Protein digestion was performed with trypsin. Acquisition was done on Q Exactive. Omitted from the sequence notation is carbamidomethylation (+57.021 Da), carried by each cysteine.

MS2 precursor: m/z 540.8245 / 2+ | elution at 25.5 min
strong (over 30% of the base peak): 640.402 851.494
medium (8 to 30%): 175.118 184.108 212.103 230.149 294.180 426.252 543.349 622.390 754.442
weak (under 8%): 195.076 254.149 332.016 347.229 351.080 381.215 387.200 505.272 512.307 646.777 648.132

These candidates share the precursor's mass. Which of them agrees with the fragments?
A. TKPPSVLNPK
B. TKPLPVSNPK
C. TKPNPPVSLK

Answer: C
b and y ions with a match: 4 for A, 4 for B and 7 for C.

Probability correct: 0.99
Peaks accounted for: 184.108 int(PN-CO) | 212.103 int(PN) | 230.149 b2 | 294.180 int(PPV) | 347.229 y3 | 381.215 int(PPVS) | 426.252 y8 2+ | 505.272 int(PNPPV) | 543.349 y5 | 622.390 y6-H2O | 640.402 y6 | 754.442 y7 | 851.494 y8